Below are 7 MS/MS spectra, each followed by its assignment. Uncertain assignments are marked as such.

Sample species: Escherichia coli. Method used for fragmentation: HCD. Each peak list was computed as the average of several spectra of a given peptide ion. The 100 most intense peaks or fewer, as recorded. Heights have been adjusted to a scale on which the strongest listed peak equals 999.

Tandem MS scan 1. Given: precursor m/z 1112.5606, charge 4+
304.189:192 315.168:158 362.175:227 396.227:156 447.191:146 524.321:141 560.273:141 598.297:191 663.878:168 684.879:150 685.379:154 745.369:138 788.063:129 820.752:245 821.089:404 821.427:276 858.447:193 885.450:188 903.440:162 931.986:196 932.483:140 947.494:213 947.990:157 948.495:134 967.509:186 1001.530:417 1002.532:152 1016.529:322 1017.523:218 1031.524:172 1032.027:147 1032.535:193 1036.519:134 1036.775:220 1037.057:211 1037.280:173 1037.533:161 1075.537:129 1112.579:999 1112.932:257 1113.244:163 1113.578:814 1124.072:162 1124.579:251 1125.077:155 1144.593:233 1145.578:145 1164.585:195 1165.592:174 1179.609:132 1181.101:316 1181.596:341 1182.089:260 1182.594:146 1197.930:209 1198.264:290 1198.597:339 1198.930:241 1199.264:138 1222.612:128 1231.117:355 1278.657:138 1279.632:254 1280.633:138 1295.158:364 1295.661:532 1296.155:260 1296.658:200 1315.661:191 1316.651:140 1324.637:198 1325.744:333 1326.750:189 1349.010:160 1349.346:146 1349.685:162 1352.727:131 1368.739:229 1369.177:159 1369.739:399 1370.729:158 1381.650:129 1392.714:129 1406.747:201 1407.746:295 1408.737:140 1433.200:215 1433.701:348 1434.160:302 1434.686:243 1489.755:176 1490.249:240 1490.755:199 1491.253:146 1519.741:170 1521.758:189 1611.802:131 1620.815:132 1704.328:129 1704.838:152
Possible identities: {"DVFVHFSAIQGNGFKTLAEGQNVEFEIQDGQKGPAAVN[+0.9840]VTAI": "65%", "DVFVHFSAIQGNGFKTLAEGQN[+0.9840]VEFEIQDGQKGPAAVNVTAI": "25%", "DVFVHFSAIQGN[+0.9840]GFKTLAEGQNVEFEIQDGQKGPAAVNVTAI": "5%"}
From protein: Cold shock-like protein CspC (cspC, P0A9Y6) | Protein positions: 28-69
Assigned peaks, taking the likeliest candidate:
parent^4	1112.579
b24^2 13C	1295.661
b23^3 13C	821.089
b24^2	1295.158
b26^2 13C	1433.701
b22^2 13C	1181.596
b33^3 13C2	1198.597
b9	1016.529
b22^2	1181.101
b33^3 13C	1198.264
b23^3 13C2	821.427
b22^2 13C2	1182.089
b24^2 13C2	1296.155
b21^2 13C	1124.579
b23^3	820.752
b33^3 13C3	1198.930
b27^2 13C	1490.249
b10	1144.593
b3	362.175
b9 13C	1017.523
b26^2	1433.200
b33^3	1197.930
b24^2 13C3	1296.658
b27^2 13C2	1490.755
b19^2 13C2	1032.535
y3	304.189
b12	1315.661
b5	598.297
b8-H2O	885.450
b27^2	1489.755
b19^2	1031.524
b14	1519.741
b21^2	1124.072
b8	903.440
b38^3 13C2	1349.685
b38^3	1349.010
b21^2 13C2	1125.077
b19^2 13C	1032.027
b38^3 13C	1349.346
b22^2 13C3	1182.594
b27^2 13C3	1491.253
b10 13C	1145.578
b12 13C	1316.651
b6	745.369

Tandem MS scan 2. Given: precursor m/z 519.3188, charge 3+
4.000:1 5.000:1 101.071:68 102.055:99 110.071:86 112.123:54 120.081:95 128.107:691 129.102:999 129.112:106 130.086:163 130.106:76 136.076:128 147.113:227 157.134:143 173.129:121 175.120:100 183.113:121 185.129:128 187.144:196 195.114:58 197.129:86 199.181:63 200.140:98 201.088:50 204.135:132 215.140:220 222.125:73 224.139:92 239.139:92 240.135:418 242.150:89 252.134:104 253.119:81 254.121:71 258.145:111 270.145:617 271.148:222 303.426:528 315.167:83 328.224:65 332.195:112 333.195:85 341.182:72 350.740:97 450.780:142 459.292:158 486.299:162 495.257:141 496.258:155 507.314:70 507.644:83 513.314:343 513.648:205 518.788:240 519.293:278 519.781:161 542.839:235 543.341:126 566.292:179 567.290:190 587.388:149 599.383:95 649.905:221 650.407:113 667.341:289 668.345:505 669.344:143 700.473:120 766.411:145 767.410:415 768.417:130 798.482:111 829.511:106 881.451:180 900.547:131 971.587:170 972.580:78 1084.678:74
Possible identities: {"EKTLLAAEIKLAQK": "99%"}
Assigned peaks:
y1-H2O	129.102
b2-H2O	240.135
parent-H2O^3	513.314
y10^2	542.839
y1	147.113
y12^2	649.905
parent-H2O^3 13C	513.648
y9	971.587
y1-NH3	130.086
y9^2	486.299
y4	459.292
y5	587.388
y8^2	450.780
y8	900.547
y10^2 13C	543.341
y6	700.473
y12^2 13C	650.407
b2	258.145
y7	829.511
a1	102.055
y6^2	350.740
y11^2	599.383
y9 13C	972.580
y1-H2O 13C	130.106
y10	1084.678
b3-H2O	341.182
imm Q	101.071
internal-TLL	328.224

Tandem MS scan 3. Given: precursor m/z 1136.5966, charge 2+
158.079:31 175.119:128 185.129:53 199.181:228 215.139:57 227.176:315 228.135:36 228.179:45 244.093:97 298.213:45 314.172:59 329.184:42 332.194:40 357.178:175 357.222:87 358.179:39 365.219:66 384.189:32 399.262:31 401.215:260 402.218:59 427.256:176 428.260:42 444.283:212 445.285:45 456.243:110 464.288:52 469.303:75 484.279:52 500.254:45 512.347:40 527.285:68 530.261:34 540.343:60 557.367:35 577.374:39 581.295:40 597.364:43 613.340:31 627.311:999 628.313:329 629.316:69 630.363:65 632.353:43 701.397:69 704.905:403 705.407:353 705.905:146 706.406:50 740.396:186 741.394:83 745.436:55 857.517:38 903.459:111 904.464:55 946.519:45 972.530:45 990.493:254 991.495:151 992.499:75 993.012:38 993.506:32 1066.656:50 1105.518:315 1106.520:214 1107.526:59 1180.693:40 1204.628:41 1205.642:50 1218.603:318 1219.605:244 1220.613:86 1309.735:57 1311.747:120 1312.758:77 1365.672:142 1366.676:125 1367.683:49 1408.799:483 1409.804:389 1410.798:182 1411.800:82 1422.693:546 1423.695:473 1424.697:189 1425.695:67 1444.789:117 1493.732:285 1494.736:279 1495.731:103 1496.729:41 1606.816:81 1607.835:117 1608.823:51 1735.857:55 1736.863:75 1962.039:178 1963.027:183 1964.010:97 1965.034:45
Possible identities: {"E[-18.0106]AKILELAGFLDSYIPEPER": "99%"}
Assigned peaks:
y5	627.311
y12	1422.693
y12 13C	1423.695
y5 13C	628.313
y10	1218.603
internal-IL	227.176
y9	1105.518
y13	1493.732
y13 13C	1494.736
y3	401.215
y8	990.493
y10 13C	1219.605
internal-IL-CO	199.181
y9 13C	1106.520
y12 13C2	1424.697
y6	740.396
y17 13C	1963.027
y17	1962.039
internal-LELA	427.256
y8 13C	991.495
y11	1365.672
y1	175.119
y11 13C	1366.676
y14 13C	1607.835
y7	903.459
y13 13C2	1495.731
y17 13C2	1964.010
y10 13C2	1220.613
y6 13C	741.394
y14	1606.816
internal-ILEL	469.303
y15 13C	1736.863
y8 13C2	992.499
y5 13C2	629.316
y12 13C3	1425.695
internal-ELA	314.172
y9 13C2	1107.526
y3 13C	402.218
y15	1735.857
y7 13C	904.464
internal-LA	185.129
y14 13C2	1608.823
y11 13C2	1367.683
internal-IL 13C	228.179
y17 13C3	1965.034
internal-LELA 13C	428.260
y13 13C3	1496.729
y4	530.261
y3-NH3	384.189
y8 13C3	993.506

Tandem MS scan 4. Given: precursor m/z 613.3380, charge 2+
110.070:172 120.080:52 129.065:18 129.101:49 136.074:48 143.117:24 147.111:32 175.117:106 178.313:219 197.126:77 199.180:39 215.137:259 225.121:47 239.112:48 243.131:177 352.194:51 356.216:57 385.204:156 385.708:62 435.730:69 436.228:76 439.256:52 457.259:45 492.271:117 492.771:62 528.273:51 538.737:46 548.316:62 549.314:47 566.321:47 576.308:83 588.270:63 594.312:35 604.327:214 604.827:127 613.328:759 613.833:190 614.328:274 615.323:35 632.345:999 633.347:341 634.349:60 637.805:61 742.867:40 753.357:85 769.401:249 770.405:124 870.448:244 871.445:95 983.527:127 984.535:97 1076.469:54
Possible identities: {"EILTHPVFNR": "99%"}
From protein: Glycine dehydrogenase (decarboxylating) (gcvP, P33195) | Protein positions: 472-481
Assigned peaks:
y5	632.345
parent^2	613.328
y5 13C	633.347
parent^2 13C2	614.328
a2	215.137
y6	769.401
y7	870.448
parent-H2O^2	604.327
parent^2 13C	613.833
b2	243.131
imm H	110.070
y6^2	385.204
parent-H2O^2 13C	604.827
y8	983.527
y6 13C	770.405
y8^2	492.271
y1	175.117
y8 13C	984.535
y7 13C	871.445
b5-H2O	576.308
internal-PV	197.126
y3	436.228
y7^2	435.730
y8^2 13C	492.771
y6^2 13C	385.708
y5 13C2	634.349
b3	356.216
imm F	120.080
b4-H2O	439.256
internal-LTH	352.194
internal-TH	239.112
b2-H2O	225.121
a5	566.321
b4	457.259
b5	594.312
y5-NH3	615.323

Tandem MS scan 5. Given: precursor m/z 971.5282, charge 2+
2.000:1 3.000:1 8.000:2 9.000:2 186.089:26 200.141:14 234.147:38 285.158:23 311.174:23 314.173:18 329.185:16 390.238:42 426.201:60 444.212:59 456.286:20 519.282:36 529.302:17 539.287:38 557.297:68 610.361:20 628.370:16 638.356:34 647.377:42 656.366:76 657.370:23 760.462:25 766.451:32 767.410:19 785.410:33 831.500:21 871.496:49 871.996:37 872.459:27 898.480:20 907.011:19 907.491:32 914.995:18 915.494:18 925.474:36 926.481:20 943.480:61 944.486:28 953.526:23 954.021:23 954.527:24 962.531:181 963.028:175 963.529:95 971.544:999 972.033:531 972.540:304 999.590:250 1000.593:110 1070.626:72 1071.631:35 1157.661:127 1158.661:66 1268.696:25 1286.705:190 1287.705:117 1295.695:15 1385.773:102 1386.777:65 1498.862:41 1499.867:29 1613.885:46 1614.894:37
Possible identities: {"EAKDLVESAPAALKEGVSK": "99%"}
From protein: Large ribosomal subunit protein bL12 (rplL, P0A7K2) | Protein positions: 83-101
Assigned peaks:
parent^2	971.544
parent^2 13C	972.033
parent^2 13C2	972.540
y10	999.590
y13	1286.705
parent-H2O^2	962.531
parent-H2O^2 13C	963.028
y12	1157.661
y13 13C	1287.705
y10 13C	1000.593
y14	1385.773
parent-H2O^2 13C2	963.529
b6	656.366
y11	1070.626
b5	557.297
y12 13C	1158.661
y14 13C	1386.777
b9	943.480
b4-H2O	426.201
b4	444.212
y17^2	871.496
y16	1613.885
y6	647.377
y4	390.238
y15	1498.862
y2	234.147
b5-H2O	539.287
y16 13C	1614.894
y17^2 13C	871.996
b9-H2O	925.474
y5	519.282
y11 13C	1071.631
b6-H2O	638.356
b7	785.410
y15 13C	1499.867
b9 13C	944.486
y7	760.462
y13-H2O	1268.696
b3-H2O	311.174
b6 13C	657.370
y8	831.500
b18^2	898.480
internal-KDLV	456.286
internal-PAALKE	610.361
b9-H2O 13C	926.481
y18^2	907.011
a9	915.494
a5	529.302
b3	329.185
a6	628.370
b13	1295.695
internal-AK	200.141

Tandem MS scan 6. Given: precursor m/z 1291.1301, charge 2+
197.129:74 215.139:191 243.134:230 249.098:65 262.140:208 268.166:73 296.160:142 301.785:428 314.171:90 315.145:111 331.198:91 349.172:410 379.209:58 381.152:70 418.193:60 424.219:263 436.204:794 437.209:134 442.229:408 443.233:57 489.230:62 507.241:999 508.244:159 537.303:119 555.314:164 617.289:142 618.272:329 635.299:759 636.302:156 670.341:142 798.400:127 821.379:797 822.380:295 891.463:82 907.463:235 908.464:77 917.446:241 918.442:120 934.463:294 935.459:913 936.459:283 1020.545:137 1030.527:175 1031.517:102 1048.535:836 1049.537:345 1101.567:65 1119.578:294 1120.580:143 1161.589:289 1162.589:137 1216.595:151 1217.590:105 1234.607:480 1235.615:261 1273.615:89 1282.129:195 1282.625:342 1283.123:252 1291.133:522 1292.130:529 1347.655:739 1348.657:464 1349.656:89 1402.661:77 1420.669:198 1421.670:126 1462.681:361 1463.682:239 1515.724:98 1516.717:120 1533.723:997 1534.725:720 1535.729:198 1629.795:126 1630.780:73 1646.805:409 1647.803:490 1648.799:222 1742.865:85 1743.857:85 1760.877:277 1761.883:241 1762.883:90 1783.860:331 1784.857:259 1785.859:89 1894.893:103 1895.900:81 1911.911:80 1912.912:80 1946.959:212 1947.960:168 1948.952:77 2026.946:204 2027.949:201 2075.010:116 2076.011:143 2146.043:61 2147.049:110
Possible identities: {"ELAQIDQHIADGELNLWQASSDK": "95%"}
From protein: L-glyceraldehyde 3-phosphate reductase (gpr, Q46851) | Protein positions: 324-346
Assigned peaks:
y5	507.241
b8	935.459
b9	1048.535
y7	821.379
y4	436.204
y6	635.299
y12	1347.655
parent^2	1291.133
b15	1647.803
b11	1234.607
y12 13C	1348.657
y3	349.172
y15	1646.805
b4	442.229
y13	1462.681
b9 13C	1049.537
parent-NH3^2	1282.625
y16	1783.860
y6-NH3	618.272
y7 13C	822.380
b10	1119.578
y8	934.463
y10	1161.589
b8 13C	936.459
b16	1760.877
b4-H2O	424.219
b11 13C	1235.615
y16 13C	1784.857
parent-NH3^2 13C	1283.123
b16 13C	1761.883
b8-H2O	917.446
y13 13C	1463.682
a8	907.463
b2	243.134
b15 13C	1648.799
b17	1946.959
y2	262.140
y18	2026.946
y18 13C	2027.949
b13	1420.669
parent-H2O^2	1282.129
a2	215.139
b9-H2O	1030.527
b17 13C	1947.960
b5	555.314
y5 13C	508.244
y6 13C	636.302
b11-H2O	1216.595
b18 13C	2076.011
b10 13C	1120.580
y6-H2O	617.289
b6	670.341
b3-H2O	296.160
a9	1020.545
y10 13C	1162.589
internal-HIAD	437.209
b7	798.400
b13 13C	1421.670
b15-H2O	1629.795
b8-H2O 13C	918.442
b14-NH3	1516.717
b5-H2O	537.303
b18	2075.010
internal-WQ	315.145
b19 13C	2147.049
b11-H2O 13C	1217.590
y17-NH3	1894.893
b9-NH3	1031.517
b3	314.171
b16 13C2	1762.883
y16 13C2	1785.859
y12 13C2	1349.656
b12-H2O	1273.615
b16-H2O 13C	1743.857
b16-H2O	1742.865
y17-NH3 13C	1895.900
y17	1911.911
y17 13C	1912.912
a8 13C	908.464
b13-H2O	1402.661
b17 13C2	1948.952
b15-H2O 13C	1630.780
internal-DQH	381.152
b10-H2O	1101.567
y5-H2O	489.230
b19	2146.043
y4-H2O	418.193
internal-QHI	379.209
b4 13C	443.233

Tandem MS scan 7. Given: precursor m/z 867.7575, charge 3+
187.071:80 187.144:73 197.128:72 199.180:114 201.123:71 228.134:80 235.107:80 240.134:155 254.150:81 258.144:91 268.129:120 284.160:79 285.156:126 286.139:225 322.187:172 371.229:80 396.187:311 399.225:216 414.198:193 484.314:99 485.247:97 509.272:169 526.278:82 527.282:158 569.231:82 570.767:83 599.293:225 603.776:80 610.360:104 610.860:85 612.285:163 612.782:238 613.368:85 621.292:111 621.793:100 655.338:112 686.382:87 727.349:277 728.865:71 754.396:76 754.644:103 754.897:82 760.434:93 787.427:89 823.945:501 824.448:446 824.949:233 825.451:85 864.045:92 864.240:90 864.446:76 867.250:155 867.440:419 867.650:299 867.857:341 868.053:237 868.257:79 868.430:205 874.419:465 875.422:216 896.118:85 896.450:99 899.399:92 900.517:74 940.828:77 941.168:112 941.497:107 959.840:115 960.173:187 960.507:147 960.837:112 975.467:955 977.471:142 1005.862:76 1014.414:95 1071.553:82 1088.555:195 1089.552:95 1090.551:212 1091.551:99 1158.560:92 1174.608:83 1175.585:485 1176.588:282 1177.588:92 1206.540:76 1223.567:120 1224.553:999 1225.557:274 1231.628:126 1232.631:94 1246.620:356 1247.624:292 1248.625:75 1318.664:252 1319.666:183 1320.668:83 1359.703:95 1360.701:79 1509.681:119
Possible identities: {"EGVQIQN[+0.9840]ENQTLASITFQNYFR": "70%", "EGVQIQNEN[+0.9840]QTLASITFQNYFR": "30%"}
From protein: Protein translocase subunit SecA (secA, P10408) | Protein positions: 361-382
Assigned peaks, taking the likeliest candidate:
b11-H2O	1224.553
y7	975.467
y9	1175.585
y6	874.419
y10	1246.620
b4-H2O	396.187
y10 13C	1247.624
y9 13C	1176.588
y5	727.349
b11-H2O 13C	1225.557
y4	599.293
b3	286.139
y6 13C	875.422
y8	1088.555
b4	414.198
y2	322.187
b5-H2O	509.272
b5	527.282
internal-GVQ	285.156
b3-H2O	268.129
b6	655.338
y3	485.247
y11	1359.703
y8 13C	1089.552
b8	899.399
y19^2	1158.560
y9 13C2	1177.588
a3	258.144
b2	187.071
internal-VQ	228.134
y11 13C	1360.701
y10 13C2	1248.625
internal-SI	201.123